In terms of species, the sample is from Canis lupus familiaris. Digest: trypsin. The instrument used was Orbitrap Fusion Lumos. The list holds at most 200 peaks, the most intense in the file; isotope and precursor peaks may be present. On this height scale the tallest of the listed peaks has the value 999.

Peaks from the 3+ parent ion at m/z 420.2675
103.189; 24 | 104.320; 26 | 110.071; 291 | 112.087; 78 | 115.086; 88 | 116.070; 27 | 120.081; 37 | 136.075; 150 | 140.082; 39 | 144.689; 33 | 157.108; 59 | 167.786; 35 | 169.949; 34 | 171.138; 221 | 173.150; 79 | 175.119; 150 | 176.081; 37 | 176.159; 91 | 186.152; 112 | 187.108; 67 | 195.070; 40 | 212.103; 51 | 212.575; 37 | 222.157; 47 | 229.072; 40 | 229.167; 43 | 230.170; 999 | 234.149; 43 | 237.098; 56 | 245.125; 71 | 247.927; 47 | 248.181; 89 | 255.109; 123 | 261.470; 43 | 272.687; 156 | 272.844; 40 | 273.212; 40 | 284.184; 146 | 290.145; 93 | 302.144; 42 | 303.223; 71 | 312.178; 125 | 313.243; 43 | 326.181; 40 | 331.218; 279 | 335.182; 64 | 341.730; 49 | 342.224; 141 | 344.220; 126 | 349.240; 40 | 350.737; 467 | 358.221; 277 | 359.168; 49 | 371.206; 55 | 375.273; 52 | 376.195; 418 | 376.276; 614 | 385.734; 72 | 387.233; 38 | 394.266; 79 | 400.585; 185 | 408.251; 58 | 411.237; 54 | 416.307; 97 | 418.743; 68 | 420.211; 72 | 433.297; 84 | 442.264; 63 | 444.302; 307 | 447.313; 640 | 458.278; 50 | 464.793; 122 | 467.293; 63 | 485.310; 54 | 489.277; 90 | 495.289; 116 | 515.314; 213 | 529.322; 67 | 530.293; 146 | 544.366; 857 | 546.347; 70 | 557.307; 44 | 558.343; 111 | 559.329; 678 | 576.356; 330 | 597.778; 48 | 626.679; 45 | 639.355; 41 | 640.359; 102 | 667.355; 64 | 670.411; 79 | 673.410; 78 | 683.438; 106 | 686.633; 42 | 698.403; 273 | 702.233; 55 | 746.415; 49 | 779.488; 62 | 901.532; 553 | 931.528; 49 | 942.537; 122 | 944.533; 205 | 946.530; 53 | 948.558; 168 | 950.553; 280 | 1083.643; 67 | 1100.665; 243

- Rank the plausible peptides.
  (+229.16)-TLDRPAK(+229.16) (almost certain)

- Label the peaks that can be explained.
  376.276 y_1+
447.313 y_2+
544.366 y_3+
272.687 y_3++
350.737 y_4++
408.251 y_5++
464.793 y_6++
331.218 b_1+
444.302 b_2+
559.329 b_3+
358.221 b_4++
442.264 b_6++
683.438 y_4-NH3+
342.224 y_4-NH3++
698.403 b_4-NH3+
303.223 a_1+
416.307 a_2+
112.087 imm(R-NH3)
230.170 whole tag

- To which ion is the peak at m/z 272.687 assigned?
  m/z 272.687 corresponds to y_3++, i.e. the last 3 residues (PAK), charge 2+.

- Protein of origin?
  PH domain-containing protein (A0A8C0N1R6), residues 253 to 259; the same sequence is also encoded elsewhere (other genes: 1).

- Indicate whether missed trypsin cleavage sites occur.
  Count: 0.

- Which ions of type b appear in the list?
  b1, b2, b3, b4 and b6.